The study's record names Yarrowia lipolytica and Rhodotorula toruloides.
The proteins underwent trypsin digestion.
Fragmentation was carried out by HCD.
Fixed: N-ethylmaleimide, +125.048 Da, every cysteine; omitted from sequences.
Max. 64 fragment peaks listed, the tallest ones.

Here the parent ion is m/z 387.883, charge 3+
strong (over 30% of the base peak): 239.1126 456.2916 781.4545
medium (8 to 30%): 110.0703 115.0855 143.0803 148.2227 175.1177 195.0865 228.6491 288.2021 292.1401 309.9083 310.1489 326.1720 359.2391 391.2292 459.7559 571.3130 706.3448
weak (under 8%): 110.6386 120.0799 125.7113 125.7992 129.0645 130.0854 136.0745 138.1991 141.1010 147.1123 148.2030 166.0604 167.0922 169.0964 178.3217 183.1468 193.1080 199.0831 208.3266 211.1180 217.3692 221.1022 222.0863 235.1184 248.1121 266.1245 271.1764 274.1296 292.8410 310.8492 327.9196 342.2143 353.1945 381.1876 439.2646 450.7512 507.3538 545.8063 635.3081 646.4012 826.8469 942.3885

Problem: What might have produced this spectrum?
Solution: AATHPIDPAIR, very strong

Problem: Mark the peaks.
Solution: 110.0703 is immonium H | 115.0855 is a2 | 141.1010 is internal-PA-CO | 143.0803 is b2 | 169.0964 is internal-PA | 175.1177 is y1 | 211.1180 is internal-TH-CO | 221.1022 is internal-TH-H2O | 228.6491 is y4 2+ | 235.1184 is internal-HP | 239.1126 is internal-TH | 271.1764 is y2-NH3 | 288.2021 is y2 | 292.1401 is internal-ATH-H2O | 310.1489 is internal-ATH | 326.1720 is internal-PID | 342.2143 is y3-NH3 | 353.1945 is a4 | 359.2391 is y3 | 381.1876 is b4 | 391.2292 is y7 2+ | 439.2646 is y4-NH3 | 450.7512 is y8-H2O 2+ | 456.2916 is y4 | 459.7559 is y8 2+ | 545.8063 is y10 2+ | 571.3130 is y5 | 706.3448 is b7 | 781.4545 is y7

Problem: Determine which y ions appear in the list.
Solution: y1, y2, y3, y4, y5, y7, y8 and y10.

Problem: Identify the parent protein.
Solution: Acetyltransferase (Rt10032_c10g4093, A0A511KJP1, Rhodotorula toruloides), residues 138 to 148 (shared; other genes: 2).

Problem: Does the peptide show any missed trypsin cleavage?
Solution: The peptide contains none.

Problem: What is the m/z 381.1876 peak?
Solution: At m/z 381.1876 the ion is b4, which denotes the first 4 residues (AATH), charge 1+.